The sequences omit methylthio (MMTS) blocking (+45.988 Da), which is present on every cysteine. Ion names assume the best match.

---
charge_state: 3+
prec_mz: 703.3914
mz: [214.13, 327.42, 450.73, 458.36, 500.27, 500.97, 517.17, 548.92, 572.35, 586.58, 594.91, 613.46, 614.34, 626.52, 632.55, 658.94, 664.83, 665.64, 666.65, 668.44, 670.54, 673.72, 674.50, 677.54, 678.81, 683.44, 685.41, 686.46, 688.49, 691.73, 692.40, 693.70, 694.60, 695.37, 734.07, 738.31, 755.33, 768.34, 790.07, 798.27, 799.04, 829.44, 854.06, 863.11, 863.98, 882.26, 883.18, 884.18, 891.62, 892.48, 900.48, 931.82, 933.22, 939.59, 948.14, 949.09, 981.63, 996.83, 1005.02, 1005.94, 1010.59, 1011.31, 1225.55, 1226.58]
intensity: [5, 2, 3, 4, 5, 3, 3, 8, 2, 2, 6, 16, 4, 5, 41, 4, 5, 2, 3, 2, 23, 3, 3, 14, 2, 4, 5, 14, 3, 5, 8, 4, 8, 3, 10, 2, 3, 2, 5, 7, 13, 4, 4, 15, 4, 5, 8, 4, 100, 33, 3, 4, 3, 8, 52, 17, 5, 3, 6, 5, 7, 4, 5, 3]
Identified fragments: 214.13 b2; 458.36 y4; 500.27 y9^2+; 586.58 y5; 613.46 y11^2+; 632.55 y17^3+; 670.54 y18^3+; 677.54 y12^2+; 683.44 y6-17; 734.07 y13^2+; 755.33 b7; 829.44 y7; 863.11 y15^2+; 891.62 y16^2+; 900.48 y8; 948.14 y17^2+; 1005.02 y18^2+; 1225.55 y11; 1226.58 y11 iso1
Likeliest peptide: VNIGEELKPEVAENKPTLK
Posterior probability: 99%
Lower-ranked matches: none
Elemental formula: C93H158N24O31; Share of listed intensity explained: 55%; Cleavages seen: 12 of 18; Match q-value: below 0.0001; Protein: Phosphatidylethanolamine-binding protein (BEMITA_LOCUS5397, A0A9P0AA41); Organism: Bemisia tabaci; Residues whose order the peaks leave open: P9-E10, E13-N14, P16-K19

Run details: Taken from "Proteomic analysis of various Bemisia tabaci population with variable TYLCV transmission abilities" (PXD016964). organism=Bemisia tabaci. The proteins were cleaved with trypsin. Measured on LTQ Orbitrap Velos. Fragments were measured at unit resolution, so match them within 0.5 m/z.